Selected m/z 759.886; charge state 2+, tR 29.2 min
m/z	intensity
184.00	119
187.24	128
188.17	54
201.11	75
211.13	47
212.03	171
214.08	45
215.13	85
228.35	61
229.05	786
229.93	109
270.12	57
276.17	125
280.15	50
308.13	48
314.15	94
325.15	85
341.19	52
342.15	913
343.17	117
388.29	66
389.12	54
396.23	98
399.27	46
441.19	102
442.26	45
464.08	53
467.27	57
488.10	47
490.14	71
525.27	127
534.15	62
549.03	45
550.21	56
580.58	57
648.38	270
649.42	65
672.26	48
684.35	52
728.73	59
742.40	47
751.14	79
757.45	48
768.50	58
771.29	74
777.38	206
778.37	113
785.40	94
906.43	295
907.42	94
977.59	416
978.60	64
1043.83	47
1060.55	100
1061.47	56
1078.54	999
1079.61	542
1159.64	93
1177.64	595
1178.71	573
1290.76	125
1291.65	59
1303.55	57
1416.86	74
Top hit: NNLVTAEEGTTLEK (99%)
Mods: none
Chemical formula: C63H107N17O26
Matched intensity: 69%
Bond coverage: 8 of 13
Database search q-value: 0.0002
Precursor neutral mass: 1517.757 Da
Order not fixed by the main ion series: G9-L12, E13-K14
Explained peaks: y10+ (1078.54), b3+ (342.15), b2+ (229.05), y11+ (1177.64), y10+ 13C (1079.61), y9+ (977.59), y8+ (906.43), y6+ (648.38), y7+ (777.38), b2-NH3+ (212.03), b5-NH3+ (525.27), y12+ (1290.76), y2+ (276.17), y7+ 13C (778.37), b4+ (441.19), y10-H2O+ (1060.55), a3+ (314.15), y8+ 13C (907.42), y11-H2O+ (1159.64), b3-NH3+ (325.15), a2+ (201.11), y6+ 13C (649.42), y9+ 13C (978.60), y12+ 13C (1291.65), b2-H2O+ (211.13), b7+ (742.40)

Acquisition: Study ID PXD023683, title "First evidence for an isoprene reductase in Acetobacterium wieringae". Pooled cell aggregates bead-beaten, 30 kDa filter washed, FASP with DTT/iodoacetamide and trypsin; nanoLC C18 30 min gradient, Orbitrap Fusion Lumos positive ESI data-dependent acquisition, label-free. Recorded for this sample: organism: enrichment culture (Acetobacterium wieringae and Comamonas sp.); material: cells; medium: H2/bicarbonate minimal medium; treatment: no isoprene; time: 10 days. Proteins were cut into peptides with trypsin. The spectra come from Orbitrap Fusion Lumos, and fragmentation was by HCD. Fragment m/z values are accurate only to about 0.5.